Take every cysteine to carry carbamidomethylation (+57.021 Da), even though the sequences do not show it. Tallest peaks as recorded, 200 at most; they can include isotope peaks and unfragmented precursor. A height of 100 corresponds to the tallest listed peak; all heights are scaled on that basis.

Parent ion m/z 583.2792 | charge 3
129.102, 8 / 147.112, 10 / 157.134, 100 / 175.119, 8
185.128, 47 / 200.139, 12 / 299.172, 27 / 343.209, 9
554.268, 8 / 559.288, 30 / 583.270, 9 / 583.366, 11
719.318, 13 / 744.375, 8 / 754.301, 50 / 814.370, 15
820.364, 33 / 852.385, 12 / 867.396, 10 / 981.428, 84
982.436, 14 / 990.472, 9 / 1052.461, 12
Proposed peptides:
1. CRPNTQGLTCSEPAR as its M+1 isotope, 90%
Mods: only the fixed ones; Intensity explained: 27%; Precursor neutral mass: 1746.816 Da (M+1 peak)
Identified fragments:
  175.119 y1
  299.172 int. QGL
  343.209 y3
  559.288 y5
  719.318 y6
  814.370 b7
  820.364 y7
  990.472 y9

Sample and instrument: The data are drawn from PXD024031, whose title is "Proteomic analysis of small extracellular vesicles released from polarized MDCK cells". This sample is of Canis lupus familiaris origin. Experimental condition: strain: MDCK; material: small extracellular vesicles (100,000 g pellet) from conditioned medium; medium: culture medium without fetal bovine serum. Digestion protease: trypsin. Acquired on Q Exactive.